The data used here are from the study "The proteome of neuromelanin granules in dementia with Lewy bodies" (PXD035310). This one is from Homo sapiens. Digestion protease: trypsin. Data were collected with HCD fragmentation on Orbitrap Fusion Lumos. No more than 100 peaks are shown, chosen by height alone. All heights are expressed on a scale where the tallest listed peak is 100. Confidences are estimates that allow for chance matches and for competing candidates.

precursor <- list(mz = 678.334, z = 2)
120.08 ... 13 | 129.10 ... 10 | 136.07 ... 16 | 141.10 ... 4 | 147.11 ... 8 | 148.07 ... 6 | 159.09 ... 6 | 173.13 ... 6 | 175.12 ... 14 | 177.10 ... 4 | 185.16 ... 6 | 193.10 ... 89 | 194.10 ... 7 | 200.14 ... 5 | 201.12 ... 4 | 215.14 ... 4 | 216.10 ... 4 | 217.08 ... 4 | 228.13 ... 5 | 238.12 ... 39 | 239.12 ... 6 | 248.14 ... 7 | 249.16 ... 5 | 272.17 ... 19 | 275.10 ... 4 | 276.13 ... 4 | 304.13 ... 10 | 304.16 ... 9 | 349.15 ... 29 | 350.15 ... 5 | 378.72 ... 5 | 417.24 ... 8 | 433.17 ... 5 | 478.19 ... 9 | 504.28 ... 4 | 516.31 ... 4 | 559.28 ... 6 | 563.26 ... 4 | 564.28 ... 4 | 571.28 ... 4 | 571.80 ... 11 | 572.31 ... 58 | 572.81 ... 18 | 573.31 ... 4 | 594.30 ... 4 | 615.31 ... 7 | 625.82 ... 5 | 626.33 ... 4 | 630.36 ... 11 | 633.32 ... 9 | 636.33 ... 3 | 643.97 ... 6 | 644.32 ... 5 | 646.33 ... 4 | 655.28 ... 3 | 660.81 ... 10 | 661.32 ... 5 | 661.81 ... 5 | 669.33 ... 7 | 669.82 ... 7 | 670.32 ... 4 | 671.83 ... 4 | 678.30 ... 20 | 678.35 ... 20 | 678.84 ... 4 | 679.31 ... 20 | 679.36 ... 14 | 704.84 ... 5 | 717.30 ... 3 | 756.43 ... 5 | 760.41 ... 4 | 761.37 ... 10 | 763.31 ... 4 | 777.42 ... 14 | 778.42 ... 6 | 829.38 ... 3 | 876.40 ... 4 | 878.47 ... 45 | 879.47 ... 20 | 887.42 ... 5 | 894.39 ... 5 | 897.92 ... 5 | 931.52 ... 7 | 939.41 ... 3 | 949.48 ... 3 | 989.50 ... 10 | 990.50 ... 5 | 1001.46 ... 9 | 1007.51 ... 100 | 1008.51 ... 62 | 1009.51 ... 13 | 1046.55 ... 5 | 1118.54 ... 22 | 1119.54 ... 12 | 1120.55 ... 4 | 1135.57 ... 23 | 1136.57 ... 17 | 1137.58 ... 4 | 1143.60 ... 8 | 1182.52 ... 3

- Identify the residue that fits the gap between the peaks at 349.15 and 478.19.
  The gap is 129.04, which matches glutamate (E), residue mass 129.04.

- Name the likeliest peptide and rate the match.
  (+57.02)-YQETFNVIER (fairly confident)

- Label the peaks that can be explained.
  120.08 [immonium F]; 136.07 [immonium Y]; 175.12 [y1]; 193.10 [a1]; 194.10 [a1 isotope]; 304.16 [y2]; 349.15 [b2]; 350.15 [b2 isotope]; 417.24 [y3]; 478.19 [b3]; 516.31 [y4]; 559.28 [y9-H2O^2]; 630.36 [y5]; 669.33 [precursor-H2O^2]; 669.82 [precursor-NH3^2]; 670.32 [precursor-NH3^2 isotope]; 777.42 [y6]; 778.42 [y6 isotope]; 878.47 [y7]; 879.47 [y7 isotope]; 939.41 [b7]; 989.50 [y8-H2O]; 990.50 [y8-H2O isotope]; 1007.51 [y8]; 1008.51 [y8 isotope]; 1009.51 [y8 2nd isotope]; 1118.54 [y9-NH3]; 1119.54 [y9-NH3 isotope]; 1120.55 [y9-NH3 2nd isotope]; 1135.57 [y9]; 1136.57 [y9 isotope]; 1137.58 [y9 2nd isotope]

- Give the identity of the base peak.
  m/z 1007.51 is y8: the last 8 residues (ETFNVIER), charge 1+.

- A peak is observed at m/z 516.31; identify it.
  The ion y4 gives the peak at m/z 516.31; it corresponds to the last 4 residues (VIER), charge 1+.

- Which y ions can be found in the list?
  y1, y2, y3, y4, y5, y6, y7, y8 and y9.

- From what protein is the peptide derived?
  Delta(3,5)-Delta(2,4)-dienoyl-CoA isomerase, mitochondrial (ECH1, Q13011), residues 149 to 158.